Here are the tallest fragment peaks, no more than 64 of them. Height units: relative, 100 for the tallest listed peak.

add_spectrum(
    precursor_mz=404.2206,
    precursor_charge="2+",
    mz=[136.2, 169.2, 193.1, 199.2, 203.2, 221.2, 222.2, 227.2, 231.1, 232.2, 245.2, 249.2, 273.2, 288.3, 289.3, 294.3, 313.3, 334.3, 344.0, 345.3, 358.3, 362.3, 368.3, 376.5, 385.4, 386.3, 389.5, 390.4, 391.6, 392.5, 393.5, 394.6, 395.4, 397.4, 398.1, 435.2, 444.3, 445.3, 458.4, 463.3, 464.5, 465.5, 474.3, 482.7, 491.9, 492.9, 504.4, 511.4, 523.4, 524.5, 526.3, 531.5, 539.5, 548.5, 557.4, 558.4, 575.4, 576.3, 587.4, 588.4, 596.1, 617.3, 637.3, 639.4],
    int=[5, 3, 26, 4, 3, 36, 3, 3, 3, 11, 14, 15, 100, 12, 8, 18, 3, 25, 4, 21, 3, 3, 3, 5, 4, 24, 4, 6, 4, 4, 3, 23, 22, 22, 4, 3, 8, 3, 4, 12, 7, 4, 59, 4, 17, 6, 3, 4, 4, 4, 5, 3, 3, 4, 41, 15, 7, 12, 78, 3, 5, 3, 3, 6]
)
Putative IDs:
* GYLEIGR (95%)
Modifications: none | Calculated mass: 806.4287 Da | Intensity explained: 40% | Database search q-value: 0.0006 | Residues whose order the peaks leave open: G1-Y2, G6-R7
Ions assigned: 232.2 -> y2; 345.3 -> y3; 474.3 -> y4; 587.4 -> y5; 294.3 -> y5^2; 221.2 -> b2; 334.3 -> b3; 463.3 -> b4; 576.3 -> b5; 203.2 -> b2-H2O; 193.1 -> a2; 136.2 -> Y immonium; 588.4 -> y5 M+1

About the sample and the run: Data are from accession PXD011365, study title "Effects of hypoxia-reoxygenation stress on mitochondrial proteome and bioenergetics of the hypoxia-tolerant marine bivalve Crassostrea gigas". In terms of species, the sample is from Magallana gigas. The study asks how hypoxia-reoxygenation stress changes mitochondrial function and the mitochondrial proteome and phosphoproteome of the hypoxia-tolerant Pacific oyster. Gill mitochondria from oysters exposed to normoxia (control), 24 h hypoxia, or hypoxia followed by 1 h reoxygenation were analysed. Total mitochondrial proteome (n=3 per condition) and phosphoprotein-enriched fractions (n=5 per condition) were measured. The sample was digested using trypsin. MS2 resolution: low (0.5 m/z tolerance).